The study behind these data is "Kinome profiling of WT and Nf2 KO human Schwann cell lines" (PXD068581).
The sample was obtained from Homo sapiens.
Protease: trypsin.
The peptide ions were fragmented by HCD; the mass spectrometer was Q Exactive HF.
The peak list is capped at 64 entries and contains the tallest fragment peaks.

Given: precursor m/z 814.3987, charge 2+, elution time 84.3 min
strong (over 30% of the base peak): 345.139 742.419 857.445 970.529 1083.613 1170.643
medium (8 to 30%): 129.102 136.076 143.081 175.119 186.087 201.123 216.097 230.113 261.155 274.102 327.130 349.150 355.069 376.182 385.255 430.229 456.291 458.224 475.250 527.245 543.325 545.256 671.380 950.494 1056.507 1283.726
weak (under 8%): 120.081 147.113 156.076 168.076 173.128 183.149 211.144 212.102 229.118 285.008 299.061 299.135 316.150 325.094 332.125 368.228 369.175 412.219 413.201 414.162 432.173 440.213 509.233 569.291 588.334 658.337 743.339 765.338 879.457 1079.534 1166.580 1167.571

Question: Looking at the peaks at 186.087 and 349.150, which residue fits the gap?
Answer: It works out to 163.063, which fits tyrosine (Y) (residue mass 163.063).

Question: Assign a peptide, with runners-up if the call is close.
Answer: QGYLSEAGAYLVDNK - high

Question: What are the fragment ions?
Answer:
129.102	y1-H2O
136.076	Imm-Y
147.113	y1
168.076	b2-H2O
186.087	b2
261.155	y2
332.125	b3-NH3
349.150	b3
376.182	y3
458.224	y4-NH3
475.250	y4
588.334	y5
879.457	y8
950.494	y9
1079.534	y10

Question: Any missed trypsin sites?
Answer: None present.

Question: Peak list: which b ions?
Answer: b2 and b3.